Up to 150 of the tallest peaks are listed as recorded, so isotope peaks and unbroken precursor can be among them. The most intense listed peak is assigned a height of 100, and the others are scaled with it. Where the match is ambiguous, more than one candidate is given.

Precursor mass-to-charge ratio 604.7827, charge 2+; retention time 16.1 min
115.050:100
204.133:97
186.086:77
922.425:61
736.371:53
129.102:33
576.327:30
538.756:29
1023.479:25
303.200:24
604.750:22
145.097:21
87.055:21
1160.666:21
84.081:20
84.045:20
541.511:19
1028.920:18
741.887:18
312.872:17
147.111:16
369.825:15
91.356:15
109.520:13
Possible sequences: {"[Carbamyl]-AATGEC[Carbamidomethyl]TATVGK": "99%"}
PTMs: carbamylation on the N-terminus and carbamidomethylation on C6 | Precursor mass error: +0.5 ppm | Matched intensity: 77% | Bond coverage: 8 of 11 | Protein match: Kininogen-1 (KNG1, P01042) | Position in protein: 102-113
Ion assignments:
ion	m/z
imm E-H2O	84.045
imm K-NH3	84.081
a1	87.055
b1	115.050
y1-H2O	129.102
y1	147.111
b2	186.086
y2	204.133
y3	303.200
y11-H2O^2	538.756
y6	576.327
y7	736.371
y9	922.425
y10	1023.479

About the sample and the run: Material from Homo sapiens was analysed. Proteolysis was carried out with trypsin. Peptides were fragmented with HCD.